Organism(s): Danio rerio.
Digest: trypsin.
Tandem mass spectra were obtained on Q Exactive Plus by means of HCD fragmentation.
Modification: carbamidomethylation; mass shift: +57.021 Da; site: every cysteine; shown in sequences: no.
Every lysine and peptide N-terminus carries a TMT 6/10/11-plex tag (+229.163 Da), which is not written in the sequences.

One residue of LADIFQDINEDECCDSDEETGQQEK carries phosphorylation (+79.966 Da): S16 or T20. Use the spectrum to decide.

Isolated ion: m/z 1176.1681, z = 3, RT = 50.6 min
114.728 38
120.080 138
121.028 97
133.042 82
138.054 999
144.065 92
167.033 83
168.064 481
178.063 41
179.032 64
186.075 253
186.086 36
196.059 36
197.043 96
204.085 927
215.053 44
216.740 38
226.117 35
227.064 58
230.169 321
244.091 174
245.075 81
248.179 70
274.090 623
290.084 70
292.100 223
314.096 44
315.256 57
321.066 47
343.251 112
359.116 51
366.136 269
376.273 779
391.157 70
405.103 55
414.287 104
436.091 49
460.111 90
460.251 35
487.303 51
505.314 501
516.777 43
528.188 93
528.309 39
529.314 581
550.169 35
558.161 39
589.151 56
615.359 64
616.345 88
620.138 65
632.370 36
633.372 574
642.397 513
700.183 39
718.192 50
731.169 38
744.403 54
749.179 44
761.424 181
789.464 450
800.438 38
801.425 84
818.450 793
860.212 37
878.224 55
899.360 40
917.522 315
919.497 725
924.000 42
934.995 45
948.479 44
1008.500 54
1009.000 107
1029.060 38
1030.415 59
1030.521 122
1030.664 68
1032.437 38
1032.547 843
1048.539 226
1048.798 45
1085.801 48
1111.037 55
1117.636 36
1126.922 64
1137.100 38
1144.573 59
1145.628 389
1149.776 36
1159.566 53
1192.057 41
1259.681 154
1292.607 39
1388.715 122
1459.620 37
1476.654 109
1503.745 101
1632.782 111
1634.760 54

It sits on S16: LADIFQDINEDECCDS[Phospho]DEETGQQEK. y6 at 919.497, y7 at 1048.539 and y9 at 1292.607 can be explained by S16 but not by T20.

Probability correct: 99%
Marked peaks:
1032.547,b7
818.450,y5
376.273,y1
919.497,y6
529.314,b3
633.372,y3
642.397,b4
505.314,y2
789.464,b5
1145.628,b8
230.169,cleaved tag
917.522,b6
1048.539,y7
761.424,y4
244.091,int. QD
1259.681,b9
120.080,imm F
1388.715,b10
1030.521,y7-H2O
343.251,b1
1632.782,b12
1476.654,y11-H3PO4
414.287,b2
1503.745,b11
616.345,y3-NH3
801.425,y5-NH3
133.042,imm C(cam)
245.075,int. ED
391.157,int. FQD
615.359,y3-H2O
227.064,int. ED-H2O
315.256,a1
405.103,int. DEC
744.403,y4-NH3
1159.566,y8-H2O
359.116,int. NED
487.303,y2-H2O
436.091,int. CCD
321.066,int. CC
1292.607,y9
800.438,y5-H2O
186.086,int. GQ
1117.636,a8
460.251,y6(2+)